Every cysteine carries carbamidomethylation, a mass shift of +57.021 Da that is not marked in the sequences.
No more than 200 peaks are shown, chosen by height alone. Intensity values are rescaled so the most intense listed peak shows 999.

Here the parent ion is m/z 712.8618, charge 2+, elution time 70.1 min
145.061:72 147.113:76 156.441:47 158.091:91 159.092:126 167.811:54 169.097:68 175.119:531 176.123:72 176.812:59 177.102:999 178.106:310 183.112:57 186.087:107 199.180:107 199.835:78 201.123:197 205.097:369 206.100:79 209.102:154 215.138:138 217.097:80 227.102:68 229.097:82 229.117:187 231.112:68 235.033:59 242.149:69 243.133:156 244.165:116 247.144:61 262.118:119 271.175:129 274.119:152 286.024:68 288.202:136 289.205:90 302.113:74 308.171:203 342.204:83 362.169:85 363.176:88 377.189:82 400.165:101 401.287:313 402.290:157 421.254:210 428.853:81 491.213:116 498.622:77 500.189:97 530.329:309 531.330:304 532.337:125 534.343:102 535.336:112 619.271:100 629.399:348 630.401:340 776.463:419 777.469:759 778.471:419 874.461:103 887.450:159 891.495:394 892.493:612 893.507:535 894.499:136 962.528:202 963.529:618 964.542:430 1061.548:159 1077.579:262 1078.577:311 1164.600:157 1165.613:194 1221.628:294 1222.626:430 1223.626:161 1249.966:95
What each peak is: 158.091 y1-NH3+; 175.119 y1+; 176.123 y1+ 13C; 177.102 a2+; 178.106 a2+ 13C; 205.097 b2+; 206.100 b2+ 13C; 262.118 b3+; 271.175 y2-NH3+; 288.202 y2+; 342.204 int(VEL); 362.169 int(DFV); 401.287 y3+; 402.290 y3+ 13C; 491.213 int(DFVE); 530.329 y4+; 629.399 y5+; 776.463 y6+; 874.461 y7-NH3+; 891.495 y7+; 962.528 y8+
Putative peptide: GFGSNADFVELLR (very high)
Modified residues: none
Molecular formula: C64H97N17O20
Matched intensity: 34%
From protein: Citrate synthase (MMYC01_206913, A0A175VXP6)
Position in protein: 252-264
Peptide ends: one end was not made by the enzyme
Order not fixed by the main ion series: G1-F2, S4-N5

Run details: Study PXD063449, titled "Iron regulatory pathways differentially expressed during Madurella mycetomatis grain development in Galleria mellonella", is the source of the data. The sample under study is from Madurella mycetomatis. Conditions of this sample: strain: MM55; material: mycelia; treatment: iron limitation; time: 7 days; medium: iron-deplete yeast nitrogen base with glucose and glutamine, pH 6.5; extract: SDS lysate, FASP tryptic digest. Digestion protease: trypsin. Instrument = Q Exactive; fragmentation = HCD.